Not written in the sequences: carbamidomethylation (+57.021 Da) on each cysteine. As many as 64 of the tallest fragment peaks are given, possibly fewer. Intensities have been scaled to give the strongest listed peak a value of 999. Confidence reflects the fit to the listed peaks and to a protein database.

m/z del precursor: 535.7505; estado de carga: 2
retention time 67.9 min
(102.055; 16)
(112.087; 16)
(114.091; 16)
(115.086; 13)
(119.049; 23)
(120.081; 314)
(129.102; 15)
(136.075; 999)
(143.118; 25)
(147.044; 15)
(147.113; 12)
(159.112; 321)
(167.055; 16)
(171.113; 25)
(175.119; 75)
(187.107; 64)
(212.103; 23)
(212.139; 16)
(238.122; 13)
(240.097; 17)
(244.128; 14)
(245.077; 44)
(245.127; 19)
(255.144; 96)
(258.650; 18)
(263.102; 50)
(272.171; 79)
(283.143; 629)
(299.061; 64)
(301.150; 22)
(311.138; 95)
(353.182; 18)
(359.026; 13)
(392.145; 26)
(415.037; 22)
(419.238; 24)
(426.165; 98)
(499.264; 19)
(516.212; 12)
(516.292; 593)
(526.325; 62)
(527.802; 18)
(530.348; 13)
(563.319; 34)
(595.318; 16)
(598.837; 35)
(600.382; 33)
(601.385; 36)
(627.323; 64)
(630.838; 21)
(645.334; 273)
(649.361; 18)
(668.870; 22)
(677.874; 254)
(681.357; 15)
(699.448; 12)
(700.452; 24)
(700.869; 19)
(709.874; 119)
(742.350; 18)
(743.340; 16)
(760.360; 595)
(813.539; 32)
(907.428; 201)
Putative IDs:
1) YFDEPFPR | almost certain
PTMs: none
Molecular formula: C52H67N11O14
Share of listed intensity explained: 74%
Cleavages seen: 7 of 7
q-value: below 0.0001
Neutral mass: 1069.486 Da
Order not shown by the fragments: none
Peak assignments:
m/z 175.119: y1
m/z 272.171: y2
m/z 419.238: y3
m/z 516.292: y4
m/z 258.650: y4²⁺
m/z 645.334: y5
m/z 760.360: y6
m/z 907.428: y7
m/z 311.138: b2
m/z 426.165: b3
m/z 255.144: y2-NH3
m/z 499.264: y4-NH3
m/z 627.323: y5-H2O
m/z 742.350: y6-H2O
m/z 743.340: y6-NH3
m/z 283.143: a2
m/z 245.077: internal DE
m/z 245.127: internal PF
m/z 263.102: internal FD
m/z 392.145: internal FDE
m/z 102.055: imm. E
m/z 112.087: imm. R-NH3
m/z 120.081: imm. F
m/z 136.075: imm. Y

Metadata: The origin of the sample is Marchantia polymorpha. Recorded for this sample: run type: fraction series; material: thallus with rhizoids; pooled conditions: Tak-1, Tak-2, Mpfer-1, Mpmri-1; extract: strong cation exchange fractionation; fraction: SCX fraction 8. Peptides were generated by digestion with trypsin. Instrument used: Q Exactive Plus. Fragmentation used: HCD.